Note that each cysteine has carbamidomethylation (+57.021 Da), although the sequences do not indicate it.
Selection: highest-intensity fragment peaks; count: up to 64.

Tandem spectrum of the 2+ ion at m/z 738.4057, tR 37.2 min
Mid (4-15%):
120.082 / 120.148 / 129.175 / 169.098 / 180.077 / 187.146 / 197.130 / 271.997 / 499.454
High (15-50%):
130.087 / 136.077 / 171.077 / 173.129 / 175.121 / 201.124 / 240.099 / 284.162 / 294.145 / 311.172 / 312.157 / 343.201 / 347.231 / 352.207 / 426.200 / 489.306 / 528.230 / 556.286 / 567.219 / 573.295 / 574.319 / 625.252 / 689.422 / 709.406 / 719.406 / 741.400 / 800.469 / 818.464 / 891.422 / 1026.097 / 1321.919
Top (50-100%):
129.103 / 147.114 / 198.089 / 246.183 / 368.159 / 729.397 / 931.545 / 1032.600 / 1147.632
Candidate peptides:
* QSIN[Deamidated]TIESLKDVK [0.99]
Modifications: deamidation on N4; Theoretical neutral mass: 1474.7879 Da; Precursor mass error: +6.1 ppm; Cleavages seen: 8 of 12; Species: Homo sapiens; Precursor neutral mass: 1474.797 Da
Peak assignments: {"147.114": "y1", "246.183": "y2", "489.306": "y4", "689.422": "y6", "818.464": "y7", "931.545": "y8", "1032.600": "y9", "1147.632": "y10", "574.319": "y10(2+)", "129.103": "y1-H2O", "130.087": "y1-NH3", "343.201": "y3-H2O", "198.089": "b2-H2O", "311.172": "b3-H2O", "312.157": "b3-NH3", "426.200": "b4-H2O", "528.230": "b5-NH3", "729.397": "parent-H2O(2+)", "173.129": "internal-SI-CO", "201.124": "internal-SI"}

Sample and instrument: The biological source of the sample is Homo sapiens. Proteolysis was carried out with trypsin. Peptide fragmentation: HCD.